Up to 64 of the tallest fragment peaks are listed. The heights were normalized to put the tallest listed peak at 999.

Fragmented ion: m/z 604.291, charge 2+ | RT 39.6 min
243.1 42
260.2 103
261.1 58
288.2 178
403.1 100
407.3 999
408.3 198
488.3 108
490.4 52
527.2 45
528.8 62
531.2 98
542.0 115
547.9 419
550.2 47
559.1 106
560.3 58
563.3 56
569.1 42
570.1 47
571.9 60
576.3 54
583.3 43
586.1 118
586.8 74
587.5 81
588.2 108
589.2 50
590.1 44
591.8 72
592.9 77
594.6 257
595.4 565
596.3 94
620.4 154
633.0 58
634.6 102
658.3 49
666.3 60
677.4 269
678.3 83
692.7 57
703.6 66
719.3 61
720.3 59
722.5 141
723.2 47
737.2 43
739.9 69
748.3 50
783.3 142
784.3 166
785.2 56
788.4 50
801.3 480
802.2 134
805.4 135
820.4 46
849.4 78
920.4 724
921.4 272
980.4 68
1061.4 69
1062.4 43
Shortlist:
1. LC[+71.0371]DQGGGVPYK 0.90
Chemical formula: C52H82N14O17S
Matched intensity: 69%
Observed mass: 1206.567 Da
Labelled peaks: 407.3: y3, 563.3: y5, 620.4: y6, 677.4: y7, 805.4: y8, 920.4: y9, 547.9: y10^2, 288.2: b2, 403.1: b3, 531.2: b4, 588.2: b5, 801.3: b8, 1061.4: b10, 488.3: y4-18, 788.4: y8-17, 570.1: b5-18, 783.3: b8-18, 784.3: b8-17, 260.2: a2, 595.4: precursor-18^2, 408.3: y3 isotope, 589.2: b5 isotope, 678.3: y7 isotope, 785.2: b8-17 isotope, 802.2: b8 isotope, 921.4: y9 isotope, 1062.4: b10 isotope

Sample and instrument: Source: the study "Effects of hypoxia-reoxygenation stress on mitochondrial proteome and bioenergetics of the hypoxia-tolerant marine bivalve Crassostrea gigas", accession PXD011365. The material is from Magallana gigas. Sample conditions: material: gill mitochondria; extract: phosphoprotein-enriched mitochondrial proteins. Protease for the digest: trypsin. These are CID spectra. Fragment tolerance: 0.5 m/z.